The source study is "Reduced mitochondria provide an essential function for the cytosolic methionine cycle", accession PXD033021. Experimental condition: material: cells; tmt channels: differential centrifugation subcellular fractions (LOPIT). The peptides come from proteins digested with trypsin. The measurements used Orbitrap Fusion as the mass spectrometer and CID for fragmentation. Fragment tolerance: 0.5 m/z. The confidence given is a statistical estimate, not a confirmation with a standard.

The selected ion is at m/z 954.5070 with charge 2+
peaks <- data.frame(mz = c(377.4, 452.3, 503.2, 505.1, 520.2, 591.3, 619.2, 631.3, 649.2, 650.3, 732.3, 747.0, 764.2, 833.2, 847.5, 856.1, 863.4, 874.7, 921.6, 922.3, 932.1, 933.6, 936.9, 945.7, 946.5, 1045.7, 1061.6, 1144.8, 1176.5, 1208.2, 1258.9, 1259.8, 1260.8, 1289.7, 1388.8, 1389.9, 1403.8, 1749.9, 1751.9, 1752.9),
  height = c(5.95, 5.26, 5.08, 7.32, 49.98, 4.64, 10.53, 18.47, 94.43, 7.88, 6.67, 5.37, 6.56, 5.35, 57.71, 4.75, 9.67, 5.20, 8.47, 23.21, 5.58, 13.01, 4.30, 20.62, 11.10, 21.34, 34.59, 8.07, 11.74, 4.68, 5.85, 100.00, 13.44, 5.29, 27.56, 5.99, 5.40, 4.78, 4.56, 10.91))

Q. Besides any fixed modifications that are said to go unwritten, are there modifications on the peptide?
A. Yes. What should be reported: a TMT 6/10/11-plex tag on the N-terminus.

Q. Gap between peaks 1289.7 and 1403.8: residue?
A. Gap: 114.1 | Match: asparagine (N) | Residue mass: 114.0

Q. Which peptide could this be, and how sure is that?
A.
- [TMT6plex]-FQNLDVVVDEPTFR (0.99)

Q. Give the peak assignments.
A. 520.2 (y4), 649.2 (y5), 764.2 (y6), 863.4 (y7), 1061.6 (y9), 1176.5 (y10), 1289.7 (y11), 1403.8 (y12), 377.4 (b1), 505.1 (b2), 619.2 (b3), 732.3 (b4), 847.5 (b5), 946.5 (b6), 1045.7 (b7), 1144.8 (b8), 1259.8 (b9), 1388.8 (b10), 503.2 (y4-NH3), 631.3 (y5-H2O), 591.3 (a3), 945.7 (p-H2O++), 650.3 (y5 13C), 1260.8 (b9 13C), 1389.9 (b10 13C)